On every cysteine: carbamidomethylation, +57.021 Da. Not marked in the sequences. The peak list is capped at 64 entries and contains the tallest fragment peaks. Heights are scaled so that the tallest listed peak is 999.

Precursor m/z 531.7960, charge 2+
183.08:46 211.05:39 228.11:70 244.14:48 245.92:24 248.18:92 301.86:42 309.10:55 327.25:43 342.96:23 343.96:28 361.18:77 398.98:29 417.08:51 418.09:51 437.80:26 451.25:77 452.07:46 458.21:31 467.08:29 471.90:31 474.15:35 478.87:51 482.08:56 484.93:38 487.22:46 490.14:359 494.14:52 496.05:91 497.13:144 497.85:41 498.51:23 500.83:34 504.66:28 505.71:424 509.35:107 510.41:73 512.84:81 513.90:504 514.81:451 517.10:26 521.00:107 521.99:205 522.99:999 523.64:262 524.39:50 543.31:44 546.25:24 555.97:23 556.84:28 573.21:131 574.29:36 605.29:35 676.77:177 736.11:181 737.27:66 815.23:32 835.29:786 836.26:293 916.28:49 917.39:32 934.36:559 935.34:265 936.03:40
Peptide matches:
1. KVVMDEITK - 0.99
Mods: none
Elemental formula: C46H83N11O15S
Matched intensity: 55%
Cleavages seen: 7 of 8
Measured neutral mass: 1061.577 Da
Peak assignments:
m/z 211.05: b2-NH3+
m/z 228.11: b2+
m/z 248.18: y2+
m/z 309.10: b3-H2O+
m/z 327.25: b3+
m/z 361.18: y3+
m/z 418.09: y7++
m/z 458.21: b4+
m/z 490.14: y4+
m/z 522.99: prec-H2O++
m/z 523.64: prec-NH3++
m/z 573.21: b5+
m/z 574.29: b5+ M+1
m/z 605.29: y5+
m/z 736.11: y6+
m/z 737.27: y6+ M+1
m/z 835.29: y7+
m/z 836.26: y7+ M+1
m/z 934.36: y8+
m/z 935.34: y8+ M+1

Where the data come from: Sample from Pieris rapae rapae. The sample: health: wild-caught adult male. Digest: trypsin. For these measurements the instrument was Orbitrap Fusion Lumos and fragmentation was done by CID. Fragment masses are of low resolution, good to about 0.5 m/z.